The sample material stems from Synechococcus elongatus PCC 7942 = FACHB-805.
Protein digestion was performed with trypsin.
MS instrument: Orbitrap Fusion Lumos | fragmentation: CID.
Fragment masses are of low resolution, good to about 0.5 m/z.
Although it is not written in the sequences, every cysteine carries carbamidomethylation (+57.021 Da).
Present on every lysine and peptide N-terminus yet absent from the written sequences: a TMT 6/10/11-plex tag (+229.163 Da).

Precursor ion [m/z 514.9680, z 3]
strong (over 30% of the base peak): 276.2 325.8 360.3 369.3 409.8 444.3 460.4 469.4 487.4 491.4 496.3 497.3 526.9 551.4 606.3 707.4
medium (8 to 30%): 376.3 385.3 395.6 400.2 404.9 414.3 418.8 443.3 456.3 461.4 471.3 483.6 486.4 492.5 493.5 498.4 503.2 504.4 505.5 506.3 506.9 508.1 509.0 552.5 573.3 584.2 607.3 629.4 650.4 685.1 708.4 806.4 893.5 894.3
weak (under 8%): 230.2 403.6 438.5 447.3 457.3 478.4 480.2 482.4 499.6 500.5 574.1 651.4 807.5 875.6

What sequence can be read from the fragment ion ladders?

In neutral form, the 3+ precursor at m/z 514.9680 has a mass of 1541.882 Da.

y ladder, read from the C-terminal end, beginning with water plus a proton (19.018):
y1 376.3: +357.3 = K(+229.16)
y2 491.4: +115.1 = D
y3 606.3: +114.9 = D
y4 707.4: +101.1 = T
y5 806.4: +99.0 = V
y6 893.5: +87.1 = S
MH+ exceeds the last y ion by 649.4, corresponding to unidentified residues

Reading the b ions from the N-terminus, with a proton (1.007) as the start:
b2 414.3: +413.3 = maybe A + L/I, or P + S, after taking off the terminal +229.16; order not shown
b3 551.4: +137.1 = H
b4 650.4: +99.0 = V

The steps fix (413.3 Da)HVSVTDDK, where a mass stands for residues that they leave open.

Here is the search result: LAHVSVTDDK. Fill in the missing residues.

413.3: [TMT6plex]-LA, 413.284 by calculation
The peptide's calculated mass is 1541.882 Da.

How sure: confident
Fragment assignments: y_1 (376.3) | y_2 (491.4) | y_3 (606.3) | y_4 (707.4) | y_5 (806.4) | y_5^2 (403.6) | y_6 (893.5) | y_6^2 (447.3) | b_2 (414.3) | b_3 (551.4) | b_3^2 (276.2) | b_4 (650.4) | b_4^2 (325.8) | b_5^2 (369.3) | b_6^2 (418.8) | b_7^2 (469.4) | b_8^2 (526.9) | b_9^2 (584.2) | y_6-H2O (875.6) | b_5-H2O^2 (360.3) | b_6-H2O^2 (409.8) | b_7-H2O^2 (460.4) | p-H2O^3 (509.0) | y_2+i (492.5) | b_3+i (552.5) | y_3+i (607.3) | b_4+i (651.4) | y_4+i (708.4) | y_5+i (807.5) | y_6+i (894.3)